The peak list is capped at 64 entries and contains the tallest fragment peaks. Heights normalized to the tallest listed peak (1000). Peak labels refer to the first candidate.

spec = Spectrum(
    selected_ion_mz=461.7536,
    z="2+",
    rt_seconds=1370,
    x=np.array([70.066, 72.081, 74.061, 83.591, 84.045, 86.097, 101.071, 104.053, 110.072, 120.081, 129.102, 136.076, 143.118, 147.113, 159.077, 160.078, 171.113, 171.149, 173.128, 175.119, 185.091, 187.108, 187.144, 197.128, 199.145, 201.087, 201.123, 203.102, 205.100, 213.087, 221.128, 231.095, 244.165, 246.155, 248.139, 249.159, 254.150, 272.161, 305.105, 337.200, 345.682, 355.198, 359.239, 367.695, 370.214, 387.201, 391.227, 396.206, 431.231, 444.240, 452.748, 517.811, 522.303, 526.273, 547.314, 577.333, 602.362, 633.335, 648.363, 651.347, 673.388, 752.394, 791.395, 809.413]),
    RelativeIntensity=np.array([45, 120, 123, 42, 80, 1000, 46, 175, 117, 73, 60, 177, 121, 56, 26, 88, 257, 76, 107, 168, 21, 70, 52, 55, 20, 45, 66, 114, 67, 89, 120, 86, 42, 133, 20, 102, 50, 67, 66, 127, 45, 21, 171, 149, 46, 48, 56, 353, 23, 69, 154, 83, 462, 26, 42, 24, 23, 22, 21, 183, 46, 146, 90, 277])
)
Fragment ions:
y1: 175.119
y2: 246.155
y3: 359.239
y4: 522.303
y5: 651.347
y6: 752.394
y7: 809.413
b2: 171.113
b3: 272.161
y5-H2O: 633.335
y6-H2O++: 367.695
y7-H2O: 791.395
y7-H2O++: 396.206
b3-H2O: 254.150
a2: 143.118
a3: 244.165
precursor-H2O++: 452.748
internal-GT: 159.077
internal-TE-CO: 203.102
internal-TE-H2O: 213.087
internal-TE: 231.095
immonium T: 74.061
immonium E-H2O: 84.045
immonium L/I: 86.097
immonium Y: 136.076
Hits:
- LGTEYIAR	0.99
Modifications: none
Elemental formula: C41H67N11O13
Error: +0.7 ppm
Backbone bonds with an ion: 7 of 7
From protein: Sodefrin-like factor (PSYICH_LOCUS7237, A0A9P0GAZ1)
Organism: Psylliodes chrysocephalus
Measured neutral mass: 921.493 Da
Order taken from the database: none

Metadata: Source organism: Psylliodes chrysocephalus. The sample: material: whole body, adult females (pool of 4). enzyme=trypsin. Acquisition details: instrument Q Exactive, fragmentation HCD.